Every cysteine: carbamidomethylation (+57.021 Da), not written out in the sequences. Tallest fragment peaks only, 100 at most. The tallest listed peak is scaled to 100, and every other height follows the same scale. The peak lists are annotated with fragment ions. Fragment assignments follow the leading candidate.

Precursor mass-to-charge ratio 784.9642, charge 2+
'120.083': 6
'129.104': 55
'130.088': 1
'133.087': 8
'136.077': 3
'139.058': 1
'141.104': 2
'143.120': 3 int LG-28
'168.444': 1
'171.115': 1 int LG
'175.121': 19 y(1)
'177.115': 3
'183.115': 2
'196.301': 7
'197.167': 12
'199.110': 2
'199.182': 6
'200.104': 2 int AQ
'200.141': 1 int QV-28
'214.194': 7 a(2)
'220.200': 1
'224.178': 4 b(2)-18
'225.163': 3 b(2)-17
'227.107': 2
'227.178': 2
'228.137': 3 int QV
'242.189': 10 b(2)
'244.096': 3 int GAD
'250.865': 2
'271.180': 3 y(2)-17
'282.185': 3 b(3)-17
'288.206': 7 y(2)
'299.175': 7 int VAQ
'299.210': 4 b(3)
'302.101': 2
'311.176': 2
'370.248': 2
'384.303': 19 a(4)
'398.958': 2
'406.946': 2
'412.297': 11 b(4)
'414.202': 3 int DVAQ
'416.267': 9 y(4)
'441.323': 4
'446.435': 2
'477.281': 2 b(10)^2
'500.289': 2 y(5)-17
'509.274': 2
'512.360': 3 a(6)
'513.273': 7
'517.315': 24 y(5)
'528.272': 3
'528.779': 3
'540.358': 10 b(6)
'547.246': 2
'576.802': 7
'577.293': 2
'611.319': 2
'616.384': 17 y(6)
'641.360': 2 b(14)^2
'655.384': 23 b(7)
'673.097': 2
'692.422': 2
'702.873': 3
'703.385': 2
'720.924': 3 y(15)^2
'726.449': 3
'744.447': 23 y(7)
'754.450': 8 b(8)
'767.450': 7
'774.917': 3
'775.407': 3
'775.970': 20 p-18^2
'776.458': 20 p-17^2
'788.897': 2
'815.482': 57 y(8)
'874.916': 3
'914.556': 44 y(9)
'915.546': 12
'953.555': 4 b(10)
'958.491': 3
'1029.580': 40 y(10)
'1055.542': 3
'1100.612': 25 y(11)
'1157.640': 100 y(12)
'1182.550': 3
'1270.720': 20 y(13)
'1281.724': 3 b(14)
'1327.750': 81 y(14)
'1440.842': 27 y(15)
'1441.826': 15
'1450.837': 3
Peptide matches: {"KLGLGADVAQVTGALR": "almost certain"}
Error: +5.9 ppm
Intensity explained: 75%
Backbone bonds with an ion: 14 of 15
Protein match: Matrix metalloproteinase-9 (MMP9, P14780)
Taxon: Homo sapiens
Measured neutral mass: 1567.914 Da
Residues the ladder does not order: G13-A14

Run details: The sample was prepared from Homo sapiens. Note that fragmentation was by HCD.